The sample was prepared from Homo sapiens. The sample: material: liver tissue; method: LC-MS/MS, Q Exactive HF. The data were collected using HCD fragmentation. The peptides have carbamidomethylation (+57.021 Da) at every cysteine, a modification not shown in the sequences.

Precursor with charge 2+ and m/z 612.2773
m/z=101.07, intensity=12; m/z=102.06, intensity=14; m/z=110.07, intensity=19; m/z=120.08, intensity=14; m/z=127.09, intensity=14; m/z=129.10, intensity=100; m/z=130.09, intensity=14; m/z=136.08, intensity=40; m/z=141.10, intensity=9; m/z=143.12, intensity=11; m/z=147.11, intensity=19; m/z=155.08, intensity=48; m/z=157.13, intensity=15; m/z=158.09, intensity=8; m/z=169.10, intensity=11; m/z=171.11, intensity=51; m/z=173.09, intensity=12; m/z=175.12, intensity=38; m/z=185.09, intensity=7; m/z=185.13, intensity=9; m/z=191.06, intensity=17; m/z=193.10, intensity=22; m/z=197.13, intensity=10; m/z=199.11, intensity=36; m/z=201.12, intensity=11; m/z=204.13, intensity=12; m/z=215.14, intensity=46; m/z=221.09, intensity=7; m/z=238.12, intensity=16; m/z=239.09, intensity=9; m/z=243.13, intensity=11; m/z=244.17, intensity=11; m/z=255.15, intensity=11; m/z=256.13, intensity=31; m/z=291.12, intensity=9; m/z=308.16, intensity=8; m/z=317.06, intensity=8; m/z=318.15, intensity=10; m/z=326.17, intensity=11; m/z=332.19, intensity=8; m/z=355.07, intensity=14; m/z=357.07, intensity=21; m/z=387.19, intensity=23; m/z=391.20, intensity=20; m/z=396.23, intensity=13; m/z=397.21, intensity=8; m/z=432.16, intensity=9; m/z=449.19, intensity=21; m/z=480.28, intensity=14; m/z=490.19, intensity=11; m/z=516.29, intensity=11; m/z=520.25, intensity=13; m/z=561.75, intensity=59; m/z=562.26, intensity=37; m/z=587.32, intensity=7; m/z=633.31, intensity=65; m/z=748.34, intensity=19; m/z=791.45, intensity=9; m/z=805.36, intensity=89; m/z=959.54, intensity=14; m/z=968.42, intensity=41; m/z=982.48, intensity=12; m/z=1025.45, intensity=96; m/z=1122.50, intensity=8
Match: TPGYGDAINCR
Match probability: 0.99
Elemental formula: C50H78N16O18S; Intensity explained: 54%; Backbone bonds with an ion: 8 of 10; Source protein: Septin-2 (SEPTIN2, Q15019); Organism: Homo sapiens; Observed mass: 1222.540 Da; Stretches of unproven order: A7-I8, N9-C10
Assignments: internal-PG-CO = 127.09, immonium Y = 136.08, internal-PG = 155.08, internal-AI-CO = 157.13, y(1)-NH3 = 158.09, a(2) = 171.11, y(1) = 175.12, internal-AI = 185.13, internal-GY-CO = 193.10, b(2) = 199.11, internal-GY = 221.09, b(3)-H2O = 238.12, b(3) = 256.13, y(3)-NH3 = 432.16, y(3) = 449.19, internal-PGYGD = 490.19, y(10)²⁺ = 561.75, y(5) = 633.31, y(6) = 748.34, y(7) = 805.36, y(8) = 968.42, y(9) = 1025.45, y(10) = 1122.50